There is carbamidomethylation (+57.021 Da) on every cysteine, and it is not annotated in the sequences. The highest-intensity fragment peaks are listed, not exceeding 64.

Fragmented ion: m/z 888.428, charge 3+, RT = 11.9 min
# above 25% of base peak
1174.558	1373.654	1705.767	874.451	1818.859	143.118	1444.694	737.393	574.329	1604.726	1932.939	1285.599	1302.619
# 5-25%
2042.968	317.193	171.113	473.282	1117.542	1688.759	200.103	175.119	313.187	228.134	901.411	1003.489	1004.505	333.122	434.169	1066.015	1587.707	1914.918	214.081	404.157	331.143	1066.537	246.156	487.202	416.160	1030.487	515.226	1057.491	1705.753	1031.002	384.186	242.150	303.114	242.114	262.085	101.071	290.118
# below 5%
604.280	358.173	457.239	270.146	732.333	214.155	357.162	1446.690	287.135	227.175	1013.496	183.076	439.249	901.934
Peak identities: 1174.558 [y11+]; 1373.654 [y13+]; 1705.767 [y16+]; 874.451 [y8+]; 1818.859 [y17+]; 143.118 [a2+]; 1444.694 [y14+]; 737.393 [y7+]; 574.329 [y6+]; 1604.726 [y15+]; 1285.599 [y12-NH3+]; 1302.619 [y12+]; 2042.968 [y19-NH3+]; 317.193 [y3+]; 171.113 [b2+]; 473.282 [y5+]; 1117.542 [y10+]; 200.103 [int AQ]; 175.119 [y1+]; 313.187 [int AQL]; 228.134 [b3+]; 901.411 [y17-NH3++]; 1003.489 [y9+]; 333.122 [int TCA]; 1066.015 [y20++]; 1587.707 [y15-NH3+]; 1914.918 [y18-NH3+]; 404.157 [int TCAA]; 331.143 [int MAQ]; 246.156 [y2+]; 515.226 [b6-H2O+]; 384.186 [b5-H2O+]; 242.150 [int QL]; 303.114 [int CAA]; 262.085 [int TC]; 101.071 [Imm-Q]; 290.118 [int SMA]; 604.280 [b7+]; 732.333 [b8+]; 214.155 [int QL-CO]; 227.175 [int LL]
Putative peptide: AVGSSMAQLLTCAAQGNEHYTGVAAR
Confidence in the match: 0.99
PTMs: only the fixed ones
Monoisotopic mass: 2662.2592 Da
Share of listed intensity explained: 84%
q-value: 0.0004

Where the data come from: Proteolytic enzyme: trypsin. MS used: Orbitrap Fusion Lumos.